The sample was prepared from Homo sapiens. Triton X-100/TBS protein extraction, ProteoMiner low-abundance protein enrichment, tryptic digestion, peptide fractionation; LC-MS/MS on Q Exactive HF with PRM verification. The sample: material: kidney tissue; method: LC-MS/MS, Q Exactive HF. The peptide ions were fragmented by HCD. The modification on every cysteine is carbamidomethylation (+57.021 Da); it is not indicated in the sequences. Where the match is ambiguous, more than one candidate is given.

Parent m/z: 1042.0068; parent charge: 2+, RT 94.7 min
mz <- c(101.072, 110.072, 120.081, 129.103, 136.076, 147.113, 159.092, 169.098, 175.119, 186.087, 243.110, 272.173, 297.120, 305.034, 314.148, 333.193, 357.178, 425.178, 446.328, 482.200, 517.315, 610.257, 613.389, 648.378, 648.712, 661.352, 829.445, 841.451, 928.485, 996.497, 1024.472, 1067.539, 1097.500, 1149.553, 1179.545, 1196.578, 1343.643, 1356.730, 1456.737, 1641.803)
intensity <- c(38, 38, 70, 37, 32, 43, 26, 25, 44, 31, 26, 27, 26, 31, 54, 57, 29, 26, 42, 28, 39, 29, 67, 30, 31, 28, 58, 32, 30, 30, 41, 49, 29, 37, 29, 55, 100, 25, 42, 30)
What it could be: {"GAANQGQIFEAYNMAALWK": "99%"}
PTMs: none
Theoretical neutral mass: 2081.9993 Da
From protein: Pyruvate dehydrogenase E1 component subunit alpha, somatic form, mitochondrial (PDHA1, P08559)
Protein's organism: Homo sapiens
Measured neutral mass: 2081.999 Da
Labelled peaks: 101.072: a2, 120.081: imm(F), 129.103: y1-18, 136.076: imm(Y), 147.113: y1, 159.092: imm(W), 186.087: int(AN), 243.110: int(NQ), 297.120: b4-17, 314.148: b4, 333.193: y2, 425.178: b5-17, 482.200: b6-17, 517.315: y4, 610.257: b7-17, 996.497: y8, 1067.539: y9, 1179.545: y10-17, 1196.578: y10, 1343.643: y11, 1456.737: y12, 1641.803: y14